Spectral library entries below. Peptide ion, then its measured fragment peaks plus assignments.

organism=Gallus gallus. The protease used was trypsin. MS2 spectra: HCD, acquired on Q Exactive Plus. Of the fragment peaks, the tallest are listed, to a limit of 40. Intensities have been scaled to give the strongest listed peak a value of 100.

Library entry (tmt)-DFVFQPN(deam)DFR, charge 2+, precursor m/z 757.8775
112.087 2 imm(R-NH3)
120.080 10 imm(F)
136.076 2
158.092 4 y1-NH3
175.118 17 y1
190.097 4
230.169 14 cleaved tag
235.105 2
248.180 2
273.212 4
276.134 2 int FQ
305.159 7 y2-NH3
322.186 100 y2
328.113 5 int PN(deam)D
345.196 20 b1
376.275 2
377.237 3
437.213 30 y3
464.268 8 a2
492.264 20 b2
552.239 4 y4
563.338 8 a3
589.259 3
591.331 28 b3
632.263 4 y5-NH3
649.291 6 y5
708.435 2
710.408 4 a4
738.399 18 b4
755.425 6
838.463 7 a5
866.457 22 b5
924.416 4 y7
1023.487 2 y8
1078.538 7 b7
1170.552 7 y9
1193.565 9 b8
1356.611 2
1357.612 3
1359.627 9
Chance of being right: 0.99

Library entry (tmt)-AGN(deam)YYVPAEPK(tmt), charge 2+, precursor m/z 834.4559
110.071 3
136.076 3 imm(Y)
175.119 4
176.159 2
188.160 3
230.170 38 cleaved tag
248.180 9
272.172 6
273.212 5 a1
298.141 3 int PAE
301.208 7 b1
358.229 7 b2
376.233 7
376.280 10 y1
401.271 7
472.253 5
472.325 4
473.256 100 b3
473.329 73 y2
539.339 3
584.359 4 y3-H2O
602.370 5 y3
636.317 9 b4
644.359 3
732.396 3
770.460 48 y5
784.926 3
799.378 20 b5
802.437 3
825.438 6 p-H2O^2+
869.532 5 y6
870.451 9 a6
898.449 23 b6
1032.590 3 y7
1066.538 3 b8
1195.642 27 y8
1438.736 3
1509.772 4
1510.756 5
1511.768 5
Chance of being right: 0.99

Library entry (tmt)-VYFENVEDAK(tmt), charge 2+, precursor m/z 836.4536
136.076 4 imm(Y)
175.156 5
176.159 5
188.159 6
230.170 100 cleaved tag
301.243 25 a1
315.259 11
329.238 34 b1
343.253 20
376.275 21 y1
442.323 10
447.312 52 y2
492.300 19 b2
562.338 11 y3
570.382 4
587.370 5
588.368 5
639.368 9 b3
644.392 11
691.381 12 y4
743.457 5
744.466 8
768.413 13 b4
790.449 7 y5
804.462 4
827.479 11
827.940 9 p-NH3^2+
882.454 11 b5
904.489 11 y6
927.555 11
981.525 7 b6
1033.534 9 y7
1110.567 7 b7
1180.612 9 y8
1225.589 21 b8
1328.761 5
1343.670 15 y9
1442.734 5
1513.789 12
1514.780 24
Chance of being right: 0.99

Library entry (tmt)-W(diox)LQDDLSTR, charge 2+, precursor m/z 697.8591
110.071 23
112.087 12 imm(R-NH3)
115.087 9
116.071 11
136.076 38
158.092 19 y1-NH3
175.119 54 y1
175.156 12
188.160 11
215.102 10
230.170 100 cleaved tag
248.181 18
259.140 12 y2-NH3
273.211 38
276.167 9 y2
315.259 10
343.253 11
346.172 9 y3-NH3
363.198 11 y3
376.276 17
448.239 63 b1
476.282 79 y4
546.249 9
561.328 21 b2
591.309 46 y5
603.268 35
665.379 22
665.870 13
674.304 32
688.853 35 p-H2O^2+
689.373 20
804.406 30 b4
834.395 9 y7
919.435 62 b5
947.476 70 y8
1165.553 15
1220.575 13
1236.588 11
1237.589 48
1238.577 29
Chance of being right: 0.90

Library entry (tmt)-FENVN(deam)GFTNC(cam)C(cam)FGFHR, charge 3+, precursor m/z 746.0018
103.055 6
110.071 20 imm(H)
120.081 100 imm(F)
133.043 15 imm(C(cam))
175.118 43 y1
177.102 6
216.099 6 int TN
230.169 32 cleaved tag
249.123 5 int FT
252.145 6
295.151 7 y2-NH3
312.177 20 y2
315.259 6
343.252 12
349.244 6 a1
376.273 10
377.237 16 b1
459.243 9 y3
506.280 26 b2
516.267 36 y4
592.330 9 a3
620.322 76 b3
628.423 5
663.334 28 y5
691.396 24 a4
719.389 42 b4
792.450 9
823.363 26 y6
834.415 29 b5
863.449 11
891.437 59 b6
947.470 7
983.393 29 y7
1010.506 10 a7
1038.503 13 b7
1080.413 6 y8-NH3
1097.437 25 y8
1181.460 6 y9-NH3
1198.486 17 y9
1333.731 5
Chance of being right: 0.99